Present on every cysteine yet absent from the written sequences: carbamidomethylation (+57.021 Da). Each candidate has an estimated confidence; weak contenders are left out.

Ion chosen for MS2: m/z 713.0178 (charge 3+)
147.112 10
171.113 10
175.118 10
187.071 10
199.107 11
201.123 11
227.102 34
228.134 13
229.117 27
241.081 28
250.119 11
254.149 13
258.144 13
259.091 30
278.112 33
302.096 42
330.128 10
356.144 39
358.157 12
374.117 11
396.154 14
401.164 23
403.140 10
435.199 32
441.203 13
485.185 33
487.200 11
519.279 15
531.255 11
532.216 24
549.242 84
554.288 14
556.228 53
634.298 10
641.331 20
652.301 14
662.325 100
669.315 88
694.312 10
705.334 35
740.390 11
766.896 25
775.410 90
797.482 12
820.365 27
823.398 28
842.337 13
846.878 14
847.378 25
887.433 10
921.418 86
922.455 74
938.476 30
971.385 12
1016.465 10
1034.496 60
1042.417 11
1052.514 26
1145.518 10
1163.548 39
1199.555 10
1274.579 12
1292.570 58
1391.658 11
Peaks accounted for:
m/z 147.112: y1+
m/z 435.199: y3+
m/z 549.242: y4+
m/z 662.325: y5+
m/z 775.410: y6+
m/z 938.476: y7+
m/z 1052.514: y8+
m/z 556.228: b5+
m/z 669.315: b6+
m/z 823.398: b8+
m/z 922.455: b9+
m/z 1199.555: b11+
m/z 258.144: y2-NH3+
m/z 532.216: y4-NH3+
m/z 254.149: PGV internal
m/z 403.140: NCQ internal
m/z 441.203: PSQQ internal
m/z 531.255: PGVYN internal
m/z 554.288: PSQQL internal
m/z 694.312: PGVYNY internal
Proposed peptide: DPSQQLPGVYNYLINCQK [firm]
Modified residues: only the fixed ones
Chemical formula: C94H145N25O30S
Calculated monoisotopic mass: 2136.0310 Da
Bond coverage: 11 of 17
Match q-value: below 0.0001
Protein: KY-like immunoglobulin-like domain-containing protein (MEDL_2362, A0A8S3PSQ7)
Position in protein: 287-304
Organism: Mytilus edulis
Stretches of unproven order: D1-Q5, P7-G8, C16-Q17

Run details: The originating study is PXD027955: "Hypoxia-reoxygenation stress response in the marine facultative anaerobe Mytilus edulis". The sample is from Mytilus edulis. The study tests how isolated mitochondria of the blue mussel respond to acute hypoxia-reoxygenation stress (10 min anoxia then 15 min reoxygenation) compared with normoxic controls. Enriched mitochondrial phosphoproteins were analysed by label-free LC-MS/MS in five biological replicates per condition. Sample details: material: digestive gland mitochondria; extract: phosphoprotein enrichment; treatment: hypoxia-reoxygenation (10 min anoxia, 15 min reoxygenation). The protease used was trypsin. Analysis was carried out on Q Exactive.